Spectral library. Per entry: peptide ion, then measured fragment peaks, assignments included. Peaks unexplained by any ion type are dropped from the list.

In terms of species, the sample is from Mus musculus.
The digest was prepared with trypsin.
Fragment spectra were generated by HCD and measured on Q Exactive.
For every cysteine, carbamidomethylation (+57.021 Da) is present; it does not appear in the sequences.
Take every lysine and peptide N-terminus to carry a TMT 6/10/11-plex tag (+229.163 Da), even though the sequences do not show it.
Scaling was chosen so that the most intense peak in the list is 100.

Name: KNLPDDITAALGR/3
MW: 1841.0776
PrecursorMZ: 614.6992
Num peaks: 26
112.087 7 imm. R-NH3
158.092 13 y1-NH3
175.119 34 y1
215.113 8 y2-NH3
230.170 100 intact tag
232.140 7 y2
294.217 12 b1++
328.113 10 int. PDD
328.198 7 y3-NH3
351.238 52 b2++
407.781 33 b3++
416.261 8 y4
487.298 10 y5
513.821 31 b5++
571.334 64 b6++
588.346 20 y6
627.877 11 b7++
669.393 13 b8-H2O++
678.399 14 b8++
701.425 37 y7
713.918 13 b9++
749.439 7 b10++
816.456 27 y8
931.482 8 y9
1028.536 43 y10
1255.665 8 y12
Chance of being right: 99%